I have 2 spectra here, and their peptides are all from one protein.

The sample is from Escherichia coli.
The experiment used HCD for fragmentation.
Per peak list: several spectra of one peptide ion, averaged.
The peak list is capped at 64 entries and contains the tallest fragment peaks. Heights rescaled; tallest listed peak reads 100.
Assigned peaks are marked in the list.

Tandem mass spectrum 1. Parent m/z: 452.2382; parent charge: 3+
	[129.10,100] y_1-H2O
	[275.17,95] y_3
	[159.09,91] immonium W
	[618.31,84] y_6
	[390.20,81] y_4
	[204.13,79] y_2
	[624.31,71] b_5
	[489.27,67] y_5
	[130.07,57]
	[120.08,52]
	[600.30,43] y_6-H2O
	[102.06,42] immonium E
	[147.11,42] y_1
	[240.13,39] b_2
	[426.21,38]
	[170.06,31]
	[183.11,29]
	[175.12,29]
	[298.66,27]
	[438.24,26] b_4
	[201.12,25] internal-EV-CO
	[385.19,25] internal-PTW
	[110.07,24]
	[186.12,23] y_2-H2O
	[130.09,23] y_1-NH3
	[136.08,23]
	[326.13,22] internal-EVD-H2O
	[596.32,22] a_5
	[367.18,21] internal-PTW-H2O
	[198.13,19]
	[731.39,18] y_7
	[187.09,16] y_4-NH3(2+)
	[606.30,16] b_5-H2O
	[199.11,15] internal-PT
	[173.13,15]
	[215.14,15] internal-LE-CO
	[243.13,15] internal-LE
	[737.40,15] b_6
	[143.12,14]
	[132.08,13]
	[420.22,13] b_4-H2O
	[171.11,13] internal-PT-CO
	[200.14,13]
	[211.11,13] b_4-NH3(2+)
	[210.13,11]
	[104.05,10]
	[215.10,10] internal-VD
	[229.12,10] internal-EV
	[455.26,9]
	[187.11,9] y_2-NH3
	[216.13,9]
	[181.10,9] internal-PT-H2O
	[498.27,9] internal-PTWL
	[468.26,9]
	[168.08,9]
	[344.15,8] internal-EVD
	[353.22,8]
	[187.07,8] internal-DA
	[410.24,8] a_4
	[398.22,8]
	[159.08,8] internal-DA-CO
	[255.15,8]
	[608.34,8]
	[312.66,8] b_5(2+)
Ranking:
#1 E[Glu->pyro-Glu]KPTWLEVDAGK	near certain, 99%

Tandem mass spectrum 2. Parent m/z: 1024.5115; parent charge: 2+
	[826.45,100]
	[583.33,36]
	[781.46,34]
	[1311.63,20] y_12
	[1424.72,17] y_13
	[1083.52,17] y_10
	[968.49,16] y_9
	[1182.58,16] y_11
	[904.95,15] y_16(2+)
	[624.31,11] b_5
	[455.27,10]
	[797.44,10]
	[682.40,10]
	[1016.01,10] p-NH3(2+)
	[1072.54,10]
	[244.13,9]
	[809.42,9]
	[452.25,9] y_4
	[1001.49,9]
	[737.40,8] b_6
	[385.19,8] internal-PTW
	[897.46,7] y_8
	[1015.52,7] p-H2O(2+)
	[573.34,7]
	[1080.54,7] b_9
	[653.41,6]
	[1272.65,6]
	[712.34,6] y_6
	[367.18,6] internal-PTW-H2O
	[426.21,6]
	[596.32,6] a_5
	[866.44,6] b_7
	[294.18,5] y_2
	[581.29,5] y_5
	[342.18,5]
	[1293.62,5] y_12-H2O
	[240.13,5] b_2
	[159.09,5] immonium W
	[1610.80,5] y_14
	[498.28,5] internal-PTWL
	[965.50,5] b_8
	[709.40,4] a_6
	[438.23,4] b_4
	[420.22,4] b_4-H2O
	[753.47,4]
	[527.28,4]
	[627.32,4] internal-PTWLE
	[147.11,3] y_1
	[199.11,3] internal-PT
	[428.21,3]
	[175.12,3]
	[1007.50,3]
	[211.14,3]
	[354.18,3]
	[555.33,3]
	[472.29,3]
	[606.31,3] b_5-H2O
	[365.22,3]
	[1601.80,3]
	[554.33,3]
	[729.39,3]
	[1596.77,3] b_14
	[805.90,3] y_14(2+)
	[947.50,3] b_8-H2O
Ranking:
#1 E[Glu->pyro-Glu]KPTWLEVDAGKMEGTFK	near certain, 99%

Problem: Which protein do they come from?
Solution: Small ribosomal subunit protein uS4 (rpsD, P0A7V8).

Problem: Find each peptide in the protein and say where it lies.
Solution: EKPTWLEVDAGK (166-177), EKPTWLEVDAGKMEGTFK (166-183).

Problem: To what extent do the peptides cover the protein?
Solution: Together they cover 18 out of 206 residues (9%).